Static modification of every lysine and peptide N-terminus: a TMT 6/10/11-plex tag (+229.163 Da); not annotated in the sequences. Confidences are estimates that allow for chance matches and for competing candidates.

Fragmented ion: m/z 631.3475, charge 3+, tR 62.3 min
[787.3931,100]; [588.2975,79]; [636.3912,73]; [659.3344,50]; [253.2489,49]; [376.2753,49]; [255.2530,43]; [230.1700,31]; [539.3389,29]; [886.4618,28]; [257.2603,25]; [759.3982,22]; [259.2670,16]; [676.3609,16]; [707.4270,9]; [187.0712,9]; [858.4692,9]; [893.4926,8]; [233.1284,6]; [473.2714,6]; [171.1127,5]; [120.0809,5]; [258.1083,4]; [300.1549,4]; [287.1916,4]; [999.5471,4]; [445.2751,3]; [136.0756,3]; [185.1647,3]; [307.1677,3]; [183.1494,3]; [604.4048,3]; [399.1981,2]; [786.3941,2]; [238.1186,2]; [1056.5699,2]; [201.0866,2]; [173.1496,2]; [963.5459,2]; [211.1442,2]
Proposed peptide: GWDAQVLGEAPYK
Conf.: confident
Other possibilities: nothing close
Modifications: only the fixed ones
Elemental formula: C82[13C]8H136N18[15N]2O24
Calculated mass: 1891.0245 Da
Backbone bonds with an ion: 12 of 12
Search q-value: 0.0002
Taxon: Pisum sativum
Neutral mass: 1891.021 Da
Stretches of unproven order: none
Matched peaks:
136.08 → immonium Y
171.11 → internal-LG
187.07 → internal-DA
201.09 → internal-EA
230.17 → cleaved tag
258.11 → internal-GEA
287.19 → b1
300.15 → internal-LGE
376.28 → y1
445.28 → a2
473.27 → b2
539.34 → y2
588.30 → b3
636.39 → y3
659.33 → b4
707.43 → y4
759.40 → a5
787.39 → b5
858.47 → a6
886.46 → b6
893.49 → y6
999.55 → b7
1056.57 → b8

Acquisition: Species: Lathyrus oleraceus subsp. oleraceus. Sample conditions: material: seed protein isolate. Proteins were digested with trypsin. The measurements were made on Q Exactive.